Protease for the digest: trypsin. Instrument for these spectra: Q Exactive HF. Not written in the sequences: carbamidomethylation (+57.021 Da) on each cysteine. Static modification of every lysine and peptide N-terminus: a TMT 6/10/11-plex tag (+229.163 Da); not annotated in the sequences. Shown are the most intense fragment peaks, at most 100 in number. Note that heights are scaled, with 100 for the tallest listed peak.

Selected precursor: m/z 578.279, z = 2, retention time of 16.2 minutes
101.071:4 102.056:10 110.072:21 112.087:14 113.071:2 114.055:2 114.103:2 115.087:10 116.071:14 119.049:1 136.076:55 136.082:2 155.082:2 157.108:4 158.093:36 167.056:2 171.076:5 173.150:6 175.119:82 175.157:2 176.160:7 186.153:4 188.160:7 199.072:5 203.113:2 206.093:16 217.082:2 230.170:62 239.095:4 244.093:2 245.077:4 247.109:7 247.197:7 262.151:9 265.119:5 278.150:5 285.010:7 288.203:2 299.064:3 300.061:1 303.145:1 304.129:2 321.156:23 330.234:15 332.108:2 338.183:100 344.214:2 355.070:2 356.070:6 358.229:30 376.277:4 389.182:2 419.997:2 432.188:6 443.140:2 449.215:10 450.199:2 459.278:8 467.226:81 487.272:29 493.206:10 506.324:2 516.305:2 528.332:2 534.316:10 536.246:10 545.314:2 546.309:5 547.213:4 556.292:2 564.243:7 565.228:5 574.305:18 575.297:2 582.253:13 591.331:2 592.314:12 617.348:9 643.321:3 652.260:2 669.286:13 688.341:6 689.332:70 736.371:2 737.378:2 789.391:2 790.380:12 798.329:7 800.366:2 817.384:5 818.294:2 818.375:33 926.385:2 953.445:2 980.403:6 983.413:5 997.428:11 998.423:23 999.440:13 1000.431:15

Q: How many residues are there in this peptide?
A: Residues: 7.

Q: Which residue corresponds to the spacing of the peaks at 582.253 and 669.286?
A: Subtraction gives 87.033, which matches the residue mass of serine (S) (87.032).

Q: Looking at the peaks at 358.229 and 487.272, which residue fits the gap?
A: They sit 129.043 apart, and that matches glutamate (E) (residue mass 129.043).

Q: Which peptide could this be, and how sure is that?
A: QESN[+0.9840]EYR (confidence 99%)

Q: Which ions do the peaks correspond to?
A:
175.12  y1
338.18  y2
467.23  y3
582.25  y4
669.29  y5
798.33  y6
358.23  b1
487.27  b2
574.31  b3
689.33  b4
818.38  b5
157.11  y1-H2O
158.09  y1-NH3
321.16  y2-NH3
449.22  y3-H2O
450.20  y3-NH3
564.24  y4-H2O
565.23  y4-NH3
652.26  y5-NH3
556.29  b3-H2O
800.37  b5-H2O
330.23  a1
459.28  a2
546.31  a3
790.38  a5
199.07  int(ES-H2O)
217.08  int(ES)
245.08  int(N[+0.9840]E)
332.11  int(ESN[+0.9840])
101.07  imm. Q
102.06  imm. E
112.09  imm. R-NH3
136.08  imm. Y
230.17  cleaved tag

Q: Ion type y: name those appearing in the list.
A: y1, y2, y3, y4, y5 and y6.

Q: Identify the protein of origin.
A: Vimentin (Vim, P20152), residues 314 to 320.